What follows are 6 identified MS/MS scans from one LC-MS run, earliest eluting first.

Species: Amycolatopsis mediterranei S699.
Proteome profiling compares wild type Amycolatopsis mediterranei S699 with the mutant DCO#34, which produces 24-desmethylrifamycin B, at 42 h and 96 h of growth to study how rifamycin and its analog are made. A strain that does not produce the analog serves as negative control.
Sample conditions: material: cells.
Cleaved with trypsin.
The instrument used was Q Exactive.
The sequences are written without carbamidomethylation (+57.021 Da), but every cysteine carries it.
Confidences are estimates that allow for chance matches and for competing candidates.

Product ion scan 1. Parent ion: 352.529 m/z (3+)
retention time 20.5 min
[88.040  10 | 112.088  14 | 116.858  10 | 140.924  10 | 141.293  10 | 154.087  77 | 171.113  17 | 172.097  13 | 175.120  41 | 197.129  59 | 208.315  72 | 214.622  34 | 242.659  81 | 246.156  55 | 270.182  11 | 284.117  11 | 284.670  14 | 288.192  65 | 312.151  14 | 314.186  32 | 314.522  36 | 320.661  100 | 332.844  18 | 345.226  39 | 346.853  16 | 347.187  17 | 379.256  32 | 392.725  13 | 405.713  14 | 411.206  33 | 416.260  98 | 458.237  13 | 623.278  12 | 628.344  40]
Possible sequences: {"DRRPDAVAR": "99%"}
Elemental formula: C42H74N18O14
Calculated monoisotopic mass: 1054.5632 Da
Annotated peaks: 88.040 = a1 | 112.088 = R-NH3 immonium | 171.113 = internal AV | 175.120 = y1 | 214.622 = b3++ | 246.156 = y2 | 312.151 = b5-NH3++ | 314.186 = y8+++ | 314.522 = y8+++ iso1 | 320.661 = b5++ | 345.226 = y3 | 346.853 = p-NH3+++ | 347.187 = p-NH3+++ iso1 | 392.725 = y7++ | 405.713 = b7++ | 411.206 = b3-NH3 | 416.260 = y4 | 628.344 = y6

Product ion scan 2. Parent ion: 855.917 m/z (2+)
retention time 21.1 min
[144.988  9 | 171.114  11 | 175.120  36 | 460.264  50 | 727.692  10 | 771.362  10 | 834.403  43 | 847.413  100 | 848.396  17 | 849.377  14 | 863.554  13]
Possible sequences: {"VATGQSTTTSTTDRER": "90%"}
Elemental formula: C66H115N23O30
Calculated monoisotopic mass: 1709.8180 Da
Annotated peaks: 171.114 = b2 | 175.120 = y1 | 460.264 = y3 | 847.413 = b9

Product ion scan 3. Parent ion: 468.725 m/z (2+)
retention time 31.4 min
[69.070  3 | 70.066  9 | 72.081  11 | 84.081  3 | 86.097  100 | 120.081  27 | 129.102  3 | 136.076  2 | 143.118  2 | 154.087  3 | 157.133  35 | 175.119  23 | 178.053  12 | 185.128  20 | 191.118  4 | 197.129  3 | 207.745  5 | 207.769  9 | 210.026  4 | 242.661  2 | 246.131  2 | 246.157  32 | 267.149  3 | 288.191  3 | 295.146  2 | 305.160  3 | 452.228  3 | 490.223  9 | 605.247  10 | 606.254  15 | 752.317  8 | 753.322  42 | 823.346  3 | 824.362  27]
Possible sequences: {"LAEEFGDR": "85%"}
Elemental formula: C40H61N11O15
Calculated monoisotopic mass: 935.4349 Da
Annotated peaks: 86.097 = L/I immonium | 120.081 = F immonium | 157.133 = a2 | 175.119 = y1 | 185.128 = b2 | 606.254 = y5-NH3 | 752.317 = y6 | 823.346 = y7

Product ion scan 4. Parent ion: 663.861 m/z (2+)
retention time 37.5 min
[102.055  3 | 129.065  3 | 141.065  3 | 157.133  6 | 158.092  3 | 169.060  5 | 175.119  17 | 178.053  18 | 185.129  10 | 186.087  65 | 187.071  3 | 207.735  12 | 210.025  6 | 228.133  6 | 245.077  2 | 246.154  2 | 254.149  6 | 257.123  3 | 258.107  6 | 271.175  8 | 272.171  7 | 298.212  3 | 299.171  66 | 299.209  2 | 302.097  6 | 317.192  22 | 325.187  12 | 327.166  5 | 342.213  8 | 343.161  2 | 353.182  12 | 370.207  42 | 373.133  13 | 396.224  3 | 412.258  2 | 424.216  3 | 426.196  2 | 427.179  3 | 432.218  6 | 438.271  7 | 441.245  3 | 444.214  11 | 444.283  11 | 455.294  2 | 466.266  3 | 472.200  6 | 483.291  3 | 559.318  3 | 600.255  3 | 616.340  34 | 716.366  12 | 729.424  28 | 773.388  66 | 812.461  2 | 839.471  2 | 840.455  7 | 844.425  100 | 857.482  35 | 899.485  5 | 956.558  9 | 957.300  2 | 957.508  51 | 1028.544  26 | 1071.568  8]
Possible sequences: {"ANLAIAGGNLDAAR": "99%"}
Elemental formula: C55H95N19O19
Calculated monoisotopic mass: 1325.7052 Da
Annotated peaks: 157.133 = internal LA-CO | 158.092 = a2 | 169.060 = b2-NH3 | 175.119 = y1 | 185.129 = internal LA | 186.087 = b2 | 187.071 = internal DA | 228.133 = internal NL | 246.154 = y2 | 271.175 = a3 | 298.212 = internal LAI | 299.171 = b3 | 317.192 = y3 | 342.213 = a4 | 343.161 = internal NLD | 353.182 = b4-NH3 | 370.207 = b4 | 432.218 = y4 | 455.294 = a5 | 466.266 = b5-NH3 | 483.291 = b5 | 716.366 = y7 | 773.388 = y8 | 844.425 = y9 | 957.508 = y10 | 1028.544 = y11
Likely also present: AGEDVQIGDVAVR (2+, m/z 664.84): 129.065 = b2 | 258.107 = b3 | 373.133 = b4 | 472.200 = b5 | 559.318 = y5 | 616.340 = y6 | 729.424 = y7 | 857.482 = y8

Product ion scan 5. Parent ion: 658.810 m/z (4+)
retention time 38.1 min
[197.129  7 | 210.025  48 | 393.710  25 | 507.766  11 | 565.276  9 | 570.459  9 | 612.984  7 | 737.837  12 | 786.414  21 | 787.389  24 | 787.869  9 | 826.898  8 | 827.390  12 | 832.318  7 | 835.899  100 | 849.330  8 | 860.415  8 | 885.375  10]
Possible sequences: {"M(ox)TAANNTEIPVETDDIDHFGNRR": "90%"}
Elemental formula: C108H170N34O41S
Calculated monoisotopic mass: 2631.1983 Da
Annotated peaks: 197.129 = internal PV | 393.710 = y6++ | 507.766 = y8++ | 565.276 = y9++ | 737.837 = y12++ | 786.414 = y6 | 826.898 = y14-H2O++ | 827.390 = y14-NH3++ | 832.318 = b8-NH3 | 835.899 = y14++ | 849.330 = b8

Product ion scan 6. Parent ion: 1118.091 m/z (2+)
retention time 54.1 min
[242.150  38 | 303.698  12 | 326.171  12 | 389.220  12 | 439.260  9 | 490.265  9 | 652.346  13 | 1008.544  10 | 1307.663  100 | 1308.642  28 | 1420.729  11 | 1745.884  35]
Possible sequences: {"IQFTPDLLPSDVTGVSIYNR": "90%"}
Elemental formula: C101H159N25O32
Calculated monoisotopic mass: 2234.1583 Da
Annotated peaks: 242.150 = b2 | 326.171 = internal PDL | 389.220 = b3 | 490.265 = b4 | 652.346 = y5 | 1008.544 = y9 | 1307.663 = y12 | 1420.729 = y13 | 1745.884 = y16